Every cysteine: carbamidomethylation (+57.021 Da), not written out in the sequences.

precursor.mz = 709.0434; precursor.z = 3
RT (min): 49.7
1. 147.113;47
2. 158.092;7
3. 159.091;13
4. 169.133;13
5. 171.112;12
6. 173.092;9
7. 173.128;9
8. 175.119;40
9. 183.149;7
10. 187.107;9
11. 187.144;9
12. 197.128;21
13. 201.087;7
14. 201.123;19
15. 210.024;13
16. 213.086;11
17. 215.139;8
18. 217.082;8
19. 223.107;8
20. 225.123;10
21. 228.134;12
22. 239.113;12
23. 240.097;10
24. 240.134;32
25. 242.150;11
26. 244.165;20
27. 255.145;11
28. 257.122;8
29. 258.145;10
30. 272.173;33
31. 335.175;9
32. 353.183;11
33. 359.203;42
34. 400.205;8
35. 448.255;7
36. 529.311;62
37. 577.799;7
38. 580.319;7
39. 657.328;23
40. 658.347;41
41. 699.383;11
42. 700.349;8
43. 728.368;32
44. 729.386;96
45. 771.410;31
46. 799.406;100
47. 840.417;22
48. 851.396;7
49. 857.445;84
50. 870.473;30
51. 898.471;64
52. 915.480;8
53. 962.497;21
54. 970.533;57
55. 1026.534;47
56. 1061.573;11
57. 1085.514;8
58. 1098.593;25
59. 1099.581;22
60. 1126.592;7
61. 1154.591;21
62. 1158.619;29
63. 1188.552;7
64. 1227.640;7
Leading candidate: DVTRGQAAVQQLQAEGLSPR with an M+1 precursor, 0.90
Molecular formula: C88H150N30O31
Calculated monoisotopic mass: 2123.1083 Da
Cleavages seen: 13 of 19
Species: Homo sapiens
Order taken from the database: D1-Q6, G16-L17
What each peak is:
1. 147.113;47 "?"
2. 158.092;7 "y1-NH3"
3. 159.091;13 "?"
4. 169.133;13 "?"
5. 171.112;12 "int(AV)"
6. 173.092;9 "int(AE-CO)"
7. 173.128;9 "int(VT-CO)"
8. 175.119;40 "y1"
9. 183.149;7 "?"
10. 187.107;9 "a2"
11. 187.144;9 "?"
12. 197.128;21 "?"
13. 201.087;7 "int(AE)"
14. 201.123;19 "int(VT)"
15. 210.024;13 "?"
16. 213.086;11 "?"
17. 215.139;8 "?"
18. 217.082;8 "?"
19. 223.107;8 "?"
20. 225.123;10 "?"
21. 228.134;12 "y4-NH3++"
22. 239.113;12 "?"
23. 240.097;10 "?"
24. 240.134;32 "int(GLS-H2O)"
25. 242.150;11 "int(QL)"
26. 244.165;20 "?"
27. 255.145;11 "y2-NH3"
28. 257.122;8 "int(QQ)"
29. 258.145;10 "int(GLS)"
30. 272.173;33 "y2"
31. 335.175;9 "?"
32. 353.183;11 "?"
33. 359.203;42 "y3"
34. 400.205;8 "b8++"
35. 448.255;7 "?"
36. 529.311;62 "y5"
37. 577.799;7 "b11++"
38. 580.319;7 "?"
39. 657.328;23 "b6"
40. 658.347;41 "y6"
41. 699.383;11 "?"
42. 700.349;8 "?"
43. 728.368;32 "b7"
44. 729.386;96 "y7"
45. 771.410;31 "a8"
46. 799.406;100 "b8"
47. 840.417;22 "y8-NH3"
48. 851.396;7 "?"
49. 857.445;84 "y8"
50. 870.473;30 "a9"
51. 898.471;64 "b9"
52. 915.480;8 "?"
53. 962.497;21 "?"
54. 970.533;57 "y9"
55. 1026.534;47 "b10"
56. 1061.573;11 "?"
57. 1085.514;8 "?"
58. 1098.593;25 "y10"
59. 1099.581;22 "?"
60. 1126.592;7 "a11"
61. 1154.591;21 "b11"
62. 1158.619;29 "?"
63. 1188.552;7 "?"
64. 1227.640;7 "?"

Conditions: The sample was obtained from Homo sapiens. Recorded for this sample: clinical group: rheumatoid arthritis; material: CD4+ T cells; method: LC-MS/MS Q Exactive. Enzymatic digestion was performed using trypsin. Dissociation method: HCD.